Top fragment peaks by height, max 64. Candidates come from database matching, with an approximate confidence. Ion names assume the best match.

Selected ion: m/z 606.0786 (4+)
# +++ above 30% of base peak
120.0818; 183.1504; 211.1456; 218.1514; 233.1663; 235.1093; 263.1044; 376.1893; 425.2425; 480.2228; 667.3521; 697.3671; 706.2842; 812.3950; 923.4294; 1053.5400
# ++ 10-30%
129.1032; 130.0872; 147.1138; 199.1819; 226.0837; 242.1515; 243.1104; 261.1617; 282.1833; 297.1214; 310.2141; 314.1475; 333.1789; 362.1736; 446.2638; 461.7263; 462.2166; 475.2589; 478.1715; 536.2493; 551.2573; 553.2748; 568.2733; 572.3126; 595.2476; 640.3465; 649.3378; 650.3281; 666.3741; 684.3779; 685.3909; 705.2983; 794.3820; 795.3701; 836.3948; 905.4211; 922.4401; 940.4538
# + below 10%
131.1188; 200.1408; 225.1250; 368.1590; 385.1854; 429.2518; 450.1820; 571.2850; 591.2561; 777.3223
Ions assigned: 147.1138 [y1], 218.1514 [y2], 333.1789 [y3], 446.2638 [y4], 640.3465 [y6], 697.3671 [y7], 812.3950 [y8], 940.4538 [y9], 1053.5400 [y10], 571.2850 [b6], 684.3779 [b7], 129.1032 [y1-H2O], 130.0872 [y1-NH3], 200.1408 [y2-H2O], 794.3820 [y8-H2O], 795.3701 [y8-NH3], 922.4401 [y9-H2O], 923.4294 [y9-NH3], 461.7263 [y9-H2O^2+], 462.2166 [y9-NH3^2+], 553.2748 [b6-H2O], 667.3521 [b7-NH3], 183.1504 [internal LP-CO], 211.1456 [internal LP], 233.1663 [internal FI-CO], 235.1093 [internal DF-CO], 242.1515 [internal IQ], 243.1104 [internal NQ], 261.1617 [internal FI], 263.1044 [internal DF], 310.2141 [internal PLV], 314.1475 [internal ANQ], 362.1736 [internal VDF], 376.1893 [internal DFI], 385.1854 [internal ANQA], 425.2425 [internal PLVD], 475.2589 [internal LVDF], 572.3126 [internal PLVDF], 120.0818 [imm F]
ID: VANQASLPLVDFIIQN[Deamidated]GGHLDAK
Reliability: 0.99
Modifications: deamidation on N16
Theoretical neutral mass: 2420.2700 Da
Mass error: +6.3 ppm
Intensity explained: 74%
Backbone bonds with an ion: 11 of 22
Neutral mass: 2420.285 Da
Residues the ladder does not order: V1-S6, P8-I13, G18-H19

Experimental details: The biological material was derived from Homo sapiens. Cleavage enzyme: trypsin. Precursors were fragmented using HCD.